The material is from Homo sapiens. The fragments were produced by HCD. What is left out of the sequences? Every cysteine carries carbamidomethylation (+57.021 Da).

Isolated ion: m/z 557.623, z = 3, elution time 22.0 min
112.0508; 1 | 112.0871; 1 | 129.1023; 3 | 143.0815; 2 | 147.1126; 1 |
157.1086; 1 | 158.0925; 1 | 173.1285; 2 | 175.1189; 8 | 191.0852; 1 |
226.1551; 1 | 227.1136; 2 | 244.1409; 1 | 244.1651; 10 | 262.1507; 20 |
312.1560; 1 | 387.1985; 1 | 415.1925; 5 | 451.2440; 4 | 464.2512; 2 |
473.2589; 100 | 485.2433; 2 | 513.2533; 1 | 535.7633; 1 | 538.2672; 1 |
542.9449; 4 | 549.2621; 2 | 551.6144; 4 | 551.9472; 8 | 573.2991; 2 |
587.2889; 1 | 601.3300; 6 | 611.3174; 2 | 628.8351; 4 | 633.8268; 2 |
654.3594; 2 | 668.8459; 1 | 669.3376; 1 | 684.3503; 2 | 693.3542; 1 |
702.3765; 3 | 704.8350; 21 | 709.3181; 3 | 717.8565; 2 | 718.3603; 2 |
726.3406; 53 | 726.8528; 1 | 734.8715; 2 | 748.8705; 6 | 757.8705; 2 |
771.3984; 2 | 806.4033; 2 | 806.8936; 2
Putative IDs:
1. REEPVDSRTPVTER (prob. 0.99)
Formula: C68H115N23O26; Matched intensity: 69%; Protein: Methyl-CpG-binding protein 2 (MECP2, P51608); Position in protein: 471-484; Species: Homo sapiens; Stretches of unproven order: P4-V5, S7-R8, P10-V11
Labelled peaks: 112.09 -> Imm-R-NH3; 157.11 -> y1-H2O+; 158.09 -> y1-NH3+; 175.12 -> y1+; 244.14 -> internal-SR; 312.16 -> internal-PVD; 387.20 -> a3+; 415.19 -> b3+; 464.25 -> y8-H2O++; 473.26 -> y8++; 485.24 -> b8++; 535.76 -> b9++; 551.61 -> parent-H2O+++; 551.95 -> parent-NH3+++; 601.33 -> y5+; 611.32 -> b5+; 628.84 -> y11++; 633.83 -> b11++; 684.35 -> b12++; 693.35 -> y12++; 702.38 -> y6+; 709.32 -> b6-NH3+; 726.34 -> b6+; 748.87 -> b13++; 757.87 -> y13++